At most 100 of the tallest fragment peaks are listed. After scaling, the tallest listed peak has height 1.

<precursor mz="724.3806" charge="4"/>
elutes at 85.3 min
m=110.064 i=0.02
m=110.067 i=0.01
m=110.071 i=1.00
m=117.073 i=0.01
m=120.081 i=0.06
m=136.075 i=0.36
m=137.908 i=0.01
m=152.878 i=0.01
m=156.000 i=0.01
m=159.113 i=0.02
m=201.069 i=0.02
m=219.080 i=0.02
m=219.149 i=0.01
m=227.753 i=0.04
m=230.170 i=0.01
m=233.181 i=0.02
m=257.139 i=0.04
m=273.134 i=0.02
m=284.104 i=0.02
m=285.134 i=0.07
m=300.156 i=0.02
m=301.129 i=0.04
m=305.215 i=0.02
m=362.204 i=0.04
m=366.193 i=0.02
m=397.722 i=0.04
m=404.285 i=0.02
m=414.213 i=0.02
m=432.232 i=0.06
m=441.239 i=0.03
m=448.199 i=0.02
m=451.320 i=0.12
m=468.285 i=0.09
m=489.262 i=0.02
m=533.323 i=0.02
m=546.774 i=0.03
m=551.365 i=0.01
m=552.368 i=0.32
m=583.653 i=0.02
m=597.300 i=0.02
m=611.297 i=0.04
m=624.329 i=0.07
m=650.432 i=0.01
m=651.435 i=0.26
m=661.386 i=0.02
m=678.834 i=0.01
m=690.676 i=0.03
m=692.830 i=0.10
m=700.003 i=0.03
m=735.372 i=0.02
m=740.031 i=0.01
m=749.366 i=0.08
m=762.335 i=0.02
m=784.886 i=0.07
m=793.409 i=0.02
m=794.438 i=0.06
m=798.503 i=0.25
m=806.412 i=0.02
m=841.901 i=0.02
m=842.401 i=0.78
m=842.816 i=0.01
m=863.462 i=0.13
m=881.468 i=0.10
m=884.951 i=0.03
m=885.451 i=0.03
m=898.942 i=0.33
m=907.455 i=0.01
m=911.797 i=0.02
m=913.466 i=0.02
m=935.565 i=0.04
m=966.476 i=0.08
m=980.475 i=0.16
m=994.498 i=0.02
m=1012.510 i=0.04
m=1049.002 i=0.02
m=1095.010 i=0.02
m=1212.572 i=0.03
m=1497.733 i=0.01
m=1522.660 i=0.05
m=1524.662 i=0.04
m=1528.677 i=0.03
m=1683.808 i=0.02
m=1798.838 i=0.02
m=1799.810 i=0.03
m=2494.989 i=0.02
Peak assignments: imm. H at 110.071, imm. F at 120.081, imm. Y at 136.075, int(HF-CO) at 257.139, int(YH-CO) at 273.134, int(HF) at 285.134, int(LAD) at 300.156, int(YH) at 301.129, whole tag at 305.215, b1 at 404.285, int(LYH) at 414.213, int(YHF) at 448.199, y1 at 451.320, y5²⁺ at 468.285, b5²⁺ at 489.262, b2 at 533.323, b6²⁺ at 546.774, y2 at 552.368, b7²⁺ at 611.297, y3 at 651.435, b3 at 661.386, b8²⁺ at 692.830, b9²⁺ at 749.366, b10²⁺ at 784.886, y4 at 798.503, b11²⁺ at 842.401, b12²⁺ at 898.942, y5 at 935.565, b13²⁺ at 980.475, b14²⁺ at 1049.002, b9 at 1497.733, b11 at 1683.808
Best candidate: [TMTpro]-VEQC[Carbamidomethyl]RDEYLADLYHFVTK[TMTpro]
Probability: 99%
Mods: a TMTpro tag on the N-terminus, carbamidomethylation on C4 and a TMTpro tag on K18
Formula: C118[13C]14H202N28[15N]4O38S
Monoisotopic mass: 2893.4930 Da
Mass error: +0.1 ppm
Bonds covered: 16 of 17
Residues whose order the peaks leave open: C4-R5

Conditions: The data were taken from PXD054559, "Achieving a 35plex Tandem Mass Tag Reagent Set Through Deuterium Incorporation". In terms of species, the sample is from Homo sapiens. Conditions of this sample: material: cells. Digested with trypsin. Ions fragmented via HCD.